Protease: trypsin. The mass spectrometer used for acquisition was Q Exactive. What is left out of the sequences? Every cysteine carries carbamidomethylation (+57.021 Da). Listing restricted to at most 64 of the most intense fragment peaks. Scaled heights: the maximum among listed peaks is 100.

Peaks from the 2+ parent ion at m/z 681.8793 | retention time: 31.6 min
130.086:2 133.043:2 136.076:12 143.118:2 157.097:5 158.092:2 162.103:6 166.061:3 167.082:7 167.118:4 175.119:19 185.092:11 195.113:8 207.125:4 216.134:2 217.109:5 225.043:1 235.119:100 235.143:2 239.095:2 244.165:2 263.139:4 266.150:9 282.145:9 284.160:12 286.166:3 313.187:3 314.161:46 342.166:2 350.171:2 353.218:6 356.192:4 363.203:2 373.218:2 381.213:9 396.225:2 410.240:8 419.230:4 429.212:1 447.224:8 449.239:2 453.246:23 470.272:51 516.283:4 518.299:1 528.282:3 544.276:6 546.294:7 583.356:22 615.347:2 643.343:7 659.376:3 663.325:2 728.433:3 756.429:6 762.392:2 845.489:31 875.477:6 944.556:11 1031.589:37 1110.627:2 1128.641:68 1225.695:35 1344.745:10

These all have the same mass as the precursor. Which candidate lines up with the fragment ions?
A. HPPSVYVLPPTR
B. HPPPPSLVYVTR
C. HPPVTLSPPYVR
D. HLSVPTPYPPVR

The answer is A.

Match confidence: near certain, 99%
Fragment annotation: 235.119 b2+, 1128.641 y10+, 470.272 y4+, 314.161 b3-H2O+, 1031.589 y9+, 1225.695 y11+, 845.489 y7+, 453.246 y4-NH3+, 583.356 y5+, 175.119 y1+, 284.160 internal PSV, 136.076 imm. Y, 185.092 internal PS, 944.556 y8+, 381.213 internal PPSV, 282.145 internal PPS, 266.150 internal PSV-H2O, 195.113 internal PP, 447.224 internal PSVY, 643.343 internal PPSVYV, 167.082 internal PS-H2O, 546.294 internal PSVYV, 544.276 internal PPSVY, 875.477 b8-H2O+, 217.109 b2-H2O+, 157.097 internal PS-CO, 207.125 a2+, 263.139 internal VY, 167.118 internal PP-CO, 356.192 y3-NH3+, 659.376 internal PSVYVL, 762.392 b7-H2O+, 235.143 internal VY-CO, 350.171 internal SVY, 158.092 y1-NH3+, 373.218 y3+, 1110.627 y10-H2O+, 663.325 b6-H2O+, 449.239 internal SVYV